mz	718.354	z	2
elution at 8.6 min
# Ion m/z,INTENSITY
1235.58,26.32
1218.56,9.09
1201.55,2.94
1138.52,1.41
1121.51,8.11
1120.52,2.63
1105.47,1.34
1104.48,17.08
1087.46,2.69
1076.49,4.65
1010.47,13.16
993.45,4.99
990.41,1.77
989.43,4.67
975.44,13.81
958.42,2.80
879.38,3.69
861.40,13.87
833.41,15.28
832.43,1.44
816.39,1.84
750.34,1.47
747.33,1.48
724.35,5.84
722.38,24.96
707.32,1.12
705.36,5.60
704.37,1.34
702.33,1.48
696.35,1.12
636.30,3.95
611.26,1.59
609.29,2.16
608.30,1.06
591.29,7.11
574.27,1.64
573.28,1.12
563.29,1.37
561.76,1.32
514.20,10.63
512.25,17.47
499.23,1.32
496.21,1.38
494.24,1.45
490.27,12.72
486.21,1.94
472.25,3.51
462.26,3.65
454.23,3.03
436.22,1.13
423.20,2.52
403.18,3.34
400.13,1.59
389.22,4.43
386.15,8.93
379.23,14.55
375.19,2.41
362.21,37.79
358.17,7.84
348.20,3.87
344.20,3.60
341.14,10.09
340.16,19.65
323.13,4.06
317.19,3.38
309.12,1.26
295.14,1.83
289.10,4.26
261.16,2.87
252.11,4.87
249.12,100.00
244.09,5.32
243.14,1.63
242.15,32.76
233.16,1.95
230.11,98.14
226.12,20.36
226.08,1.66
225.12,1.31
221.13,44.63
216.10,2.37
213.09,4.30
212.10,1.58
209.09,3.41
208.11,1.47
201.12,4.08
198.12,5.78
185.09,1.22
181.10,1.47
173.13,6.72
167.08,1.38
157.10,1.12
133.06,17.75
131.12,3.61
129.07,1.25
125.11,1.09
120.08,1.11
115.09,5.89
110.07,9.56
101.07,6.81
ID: LSPQC(cam)QPLHNEL - 99%
Modifications: carbamidomethylation on C5
Calculated mass: 1434.6925 Da
Matched intensity: 21%
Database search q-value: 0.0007
Neutral mass: 1434.693 Da
Residues the ladder does not order: L1-S2, C5-Q6, P7-L8, N10-L12
Fragment matches:
1235.58 → y10
722.38 → y6
512.25 → y4
833.41 → y7-NH3
1010.47 → y8
110.07 → imm. H
1218.56 → y10-NH3
1121.51 → y9-NH3
101.07 → imm. Q
173.13 → a2
705.36 → y6-NH3
993.45 → y8-NH3
201.12 → b2
1120.52 → y9-H2O
375.19 → y3
609.29 → y10-H2O^2+
243.14 → y2-H2O
494.24 → y4-H2O
832.43 → y7-H2O
1138.52 → y9
704.37 → y6-H2O
608.30 → y5-NH3

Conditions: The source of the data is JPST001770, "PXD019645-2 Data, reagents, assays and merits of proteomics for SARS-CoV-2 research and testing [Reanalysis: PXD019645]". Proteins were proteolysed with trypsin. The instrument in this experiment was Orbitrap Fusion Lumos.